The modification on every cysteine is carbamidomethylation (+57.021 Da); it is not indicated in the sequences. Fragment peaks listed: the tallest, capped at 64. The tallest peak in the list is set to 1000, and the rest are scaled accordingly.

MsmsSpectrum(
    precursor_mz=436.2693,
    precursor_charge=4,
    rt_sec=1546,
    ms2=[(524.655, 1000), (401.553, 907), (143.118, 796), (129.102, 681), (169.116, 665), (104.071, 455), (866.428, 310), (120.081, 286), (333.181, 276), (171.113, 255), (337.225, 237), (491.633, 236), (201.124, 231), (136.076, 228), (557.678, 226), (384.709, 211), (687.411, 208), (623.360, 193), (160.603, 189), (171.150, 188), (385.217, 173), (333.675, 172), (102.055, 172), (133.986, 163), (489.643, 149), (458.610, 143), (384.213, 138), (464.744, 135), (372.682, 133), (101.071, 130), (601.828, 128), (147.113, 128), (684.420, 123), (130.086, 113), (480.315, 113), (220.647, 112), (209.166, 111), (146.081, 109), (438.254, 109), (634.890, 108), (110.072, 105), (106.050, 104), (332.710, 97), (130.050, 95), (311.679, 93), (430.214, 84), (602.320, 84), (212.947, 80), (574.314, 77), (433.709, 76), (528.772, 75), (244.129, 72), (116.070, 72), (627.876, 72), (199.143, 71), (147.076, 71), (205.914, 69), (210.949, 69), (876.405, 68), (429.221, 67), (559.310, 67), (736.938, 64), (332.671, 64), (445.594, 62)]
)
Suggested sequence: AVVVKKIETRDGKLVS 99%
Chemical formula: C77H140N22O23 | Mass error: +1.1 ppm | Share of listed intensity explained: 30% | Neutral mass: 1741.048 Da | Order not fixed by the main ion series: I7-E8, T9-V15
What each peak is:
| m/z | ion |
|---|---|
| 106.050 | y1+ |
| 438.254 | y8++ |
| 559.310 | y10++ |
| 623.360 | y11++ |
| 687.411 | y12++ |
| 458.610 | y12+++ |
| 736.938 | y13++ |
| 491.633 | y13+++ |
| 524.655 | y14+++ |
| 557.678 | y15+++ |
| 171.113 | b2+ |
| 480.315 | b5-NH3+ |
| 143.118 | a2+ |
| 102.055 | imm E |

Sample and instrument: The sample derives from Homo sapiens. The spectra come from peptides that were not subjected to protease digestion. The mass spectrometer was Orbitrap Exploris 480.